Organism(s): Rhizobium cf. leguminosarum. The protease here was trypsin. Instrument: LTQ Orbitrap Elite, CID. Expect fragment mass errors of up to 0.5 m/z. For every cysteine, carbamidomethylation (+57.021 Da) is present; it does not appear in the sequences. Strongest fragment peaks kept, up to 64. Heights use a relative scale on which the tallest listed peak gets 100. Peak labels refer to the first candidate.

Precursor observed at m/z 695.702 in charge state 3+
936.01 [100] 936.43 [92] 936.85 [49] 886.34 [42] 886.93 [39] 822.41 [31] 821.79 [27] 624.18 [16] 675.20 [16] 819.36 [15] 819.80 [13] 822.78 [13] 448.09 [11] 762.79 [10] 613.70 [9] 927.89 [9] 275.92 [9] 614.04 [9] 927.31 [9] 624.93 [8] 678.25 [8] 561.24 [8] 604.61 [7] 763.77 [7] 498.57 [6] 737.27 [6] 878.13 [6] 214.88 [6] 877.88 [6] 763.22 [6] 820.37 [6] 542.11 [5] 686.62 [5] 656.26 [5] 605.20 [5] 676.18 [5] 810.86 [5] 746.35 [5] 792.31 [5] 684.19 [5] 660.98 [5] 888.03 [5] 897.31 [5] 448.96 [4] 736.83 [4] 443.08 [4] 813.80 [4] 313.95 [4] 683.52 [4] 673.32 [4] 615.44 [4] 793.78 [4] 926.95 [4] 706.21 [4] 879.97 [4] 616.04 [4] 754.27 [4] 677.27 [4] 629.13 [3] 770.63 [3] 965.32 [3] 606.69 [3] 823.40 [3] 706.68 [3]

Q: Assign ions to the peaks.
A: 275.92 = y2 | 443.08 = b4 | 448.09 = y4 | 448.96 = y4 13C | 561.24 = y5 | 613.70 = b11(2+) | 624.18 = y17(3+) | 675.20 = y6 | 676.18 = y6 13C | 736.83 = y13(2+) | 746.35 = y7 | 762.79 = b14(2+) | 819.36 = b15(2+) | 822.41 = y15(2+) | 886.34 = y16(2+) | 936.01 = y17(2+)

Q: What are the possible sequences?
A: TLVEGLELFSHLANIGDTR
Posterior probability: 0.99

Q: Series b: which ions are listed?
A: b4, b11, b14 and b15.